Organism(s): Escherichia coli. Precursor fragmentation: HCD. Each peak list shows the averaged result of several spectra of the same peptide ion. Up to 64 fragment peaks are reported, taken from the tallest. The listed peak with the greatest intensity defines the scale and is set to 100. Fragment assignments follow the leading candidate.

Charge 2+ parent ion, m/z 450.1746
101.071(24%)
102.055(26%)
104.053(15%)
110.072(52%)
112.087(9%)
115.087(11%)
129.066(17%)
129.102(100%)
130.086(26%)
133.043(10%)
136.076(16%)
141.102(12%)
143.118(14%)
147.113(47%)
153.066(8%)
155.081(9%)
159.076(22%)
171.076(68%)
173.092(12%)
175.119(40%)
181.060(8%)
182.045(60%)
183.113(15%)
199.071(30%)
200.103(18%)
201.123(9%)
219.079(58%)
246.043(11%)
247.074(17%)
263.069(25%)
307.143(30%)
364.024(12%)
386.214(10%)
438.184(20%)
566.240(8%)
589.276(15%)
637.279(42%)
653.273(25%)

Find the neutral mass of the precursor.
898.335 Da, calculated as (m/z − 1.00728) × 2.

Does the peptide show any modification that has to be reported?
Yes - oxidation on M2 and carbamidomethylation on C6.

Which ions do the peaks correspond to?
y1 +K at 147.11; y2 +C[Carbamidomethyl] at 307.14; y3 +M at 438.18; y4 +Q at 566.24; y5 +A at 637.28; b2 +DM[Oxidation] at 263.07; y1-H2O at 129.10; y1-NH3 at 130.09; b2-CH4SO at 199.07; imm(Q) at 101.07; imm(M) at 104.05; imm(C(cam)) at 133.04

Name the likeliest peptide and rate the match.
DM[Oxidation]AQMC[Carbamidomethyl]K 0.99

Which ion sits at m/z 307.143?
Ion: y2. m/z: 307.143. Corresponds to the last 2 residues (CK), charge 1+.

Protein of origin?
4-hydroxy-tetrahydrodipicolinate synthase (dapA, P0A6L2), residues 213 to 219.

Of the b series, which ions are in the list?
b2.

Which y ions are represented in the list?
y1, y2, y3, y4 and y5.